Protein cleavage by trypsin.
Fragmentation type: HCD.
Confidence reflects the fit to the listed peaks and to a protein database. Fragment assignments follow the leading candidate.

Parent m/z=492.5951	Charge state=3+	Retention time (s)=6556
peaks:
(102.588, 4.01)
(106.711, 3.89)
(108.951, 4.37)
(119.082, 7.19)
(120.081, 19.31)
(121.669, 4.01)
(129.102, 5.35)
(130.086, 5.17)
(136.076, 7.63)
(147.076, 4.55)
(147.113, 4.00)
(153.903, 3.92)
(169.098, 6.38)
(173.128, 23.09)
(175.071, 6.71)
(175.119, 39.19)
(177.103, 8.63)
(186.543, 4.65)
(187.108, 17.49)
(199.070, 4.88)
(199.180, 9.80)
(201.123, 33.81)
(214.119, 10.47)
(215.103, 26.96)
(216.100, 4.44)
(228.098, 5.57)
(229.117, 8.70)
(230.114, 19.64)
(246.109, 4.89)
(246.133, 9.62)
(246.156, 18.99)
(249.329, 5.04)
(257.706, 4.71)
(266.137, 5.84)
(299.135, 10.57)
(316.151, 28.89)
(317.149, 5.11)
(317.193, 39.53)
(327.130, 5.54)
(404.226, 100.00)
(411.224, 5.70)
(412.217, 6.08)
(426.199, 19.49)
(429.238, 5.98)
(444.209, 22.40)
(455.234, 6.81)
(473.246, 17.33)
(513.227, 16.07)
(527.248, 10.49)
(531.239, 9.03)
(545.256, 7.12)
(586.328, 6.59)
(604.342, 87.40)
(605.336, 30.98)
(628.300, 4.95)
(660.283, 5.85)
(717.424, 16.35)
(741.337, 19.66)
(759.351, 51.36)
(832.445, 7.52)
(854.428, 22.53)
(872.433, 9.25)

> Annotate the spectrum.
175.119 (y_1), 246.156 (y_2), 317.193 (y_3), 404.226 (y_4), 246.133 (y_5(2+)), 604.342 (y_6), 717.424 (y_7), 832.445 (y_8), 215.103 (b_2), 316.151 (b_3), 444.209 (b_4), 531.239 (b_5), 759.351 (b_7), 872.433 (b_8), 473.246 (y_5-H2O), 586.328 (y_6-H2O), 426.199 (b_4-H2O), 513.227 (b_5-H2O), 741.337 (b_7-H2O), 854.428 (b_8-H2O), 187.108 (a_2), 147.076 (internal-SS-CO), 173.128 (internal-SL-CO), 175.071 (internal-SS), 201.123 (internal-SL), 216.100 (internal-QS), 228.098 (internal-SSA-H2O), 229.117 (internal-LD), 230.114 (internal-TQ), 246.109 (internal-SSA), 429.238 (internal-SLDL)

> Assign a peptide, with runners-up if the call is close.
VDTQSLDLLSSAAR
Posterior probability: 99%